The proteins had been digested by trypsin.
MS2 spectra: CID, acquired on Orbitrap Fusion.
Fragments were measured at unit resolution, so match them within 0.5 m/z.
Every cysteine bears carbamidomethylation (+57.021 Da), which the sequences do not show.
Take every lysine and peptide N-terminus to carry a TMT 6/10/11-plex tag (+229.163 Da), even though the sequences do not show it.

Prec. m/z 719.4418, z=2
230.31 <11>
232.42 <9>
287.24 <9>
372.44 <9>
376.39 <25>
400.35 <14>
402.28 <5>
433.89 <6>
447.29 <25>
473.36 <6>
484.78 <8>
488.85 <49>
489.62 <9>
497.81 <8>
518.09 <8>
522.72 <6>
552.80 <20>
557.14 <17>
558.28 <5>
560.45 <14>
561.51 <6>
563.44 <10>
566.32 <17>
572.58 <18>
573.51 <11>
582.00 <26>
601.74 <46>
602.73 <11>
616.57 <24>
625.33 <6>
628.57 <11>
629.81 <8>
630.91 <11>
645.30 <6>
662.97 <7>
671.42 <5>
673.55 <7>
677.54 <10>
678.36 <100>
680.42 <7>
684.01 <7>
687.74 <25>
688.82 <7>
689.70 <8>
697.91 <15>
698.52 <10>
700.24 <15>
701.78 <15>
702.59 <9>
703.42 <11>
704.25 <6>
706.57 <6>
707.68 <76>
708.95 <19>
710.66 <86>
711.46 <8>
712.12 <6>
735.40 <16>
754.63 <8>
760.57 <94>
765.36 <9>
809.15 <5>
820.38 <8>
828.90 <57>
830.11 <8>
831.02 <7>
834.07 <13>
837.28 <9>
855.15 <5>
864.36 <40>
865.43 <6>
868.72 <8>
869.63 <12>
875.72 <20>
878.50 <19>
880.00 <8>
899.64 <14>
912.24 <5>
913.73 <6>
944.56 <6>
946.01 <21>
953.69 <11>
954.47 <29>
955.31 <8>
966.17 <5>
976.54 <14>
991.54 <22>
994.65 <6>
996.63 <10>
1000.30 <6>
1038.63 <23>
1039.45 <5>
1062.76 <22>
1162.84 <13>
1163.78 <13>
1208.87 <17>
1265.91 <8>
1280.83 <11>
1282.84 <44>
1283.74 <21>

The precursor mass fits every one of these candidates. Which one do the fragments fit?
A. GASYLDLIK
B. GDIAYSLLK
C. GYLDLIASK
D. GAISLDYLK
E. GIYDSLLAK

Best fit: E

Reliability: very high, 99%
Fragment ions: 287.24 (b1), 376.39 (y1), 400.35 (b2), 447.29 (y2), 560.45 (y3), 561.51 (y3 isotope), 563.44 (b3), 673.55 (y4), 678.36 (b4), 710.66 (parent-H2O 2+), 760.57 (y5), 765.36 (b5), 875.72 (y6), 878.50 (b6), 991.54 (b7), 1038.63 (y7), 1039.45 (y7 isotope), 1062.76 (b8)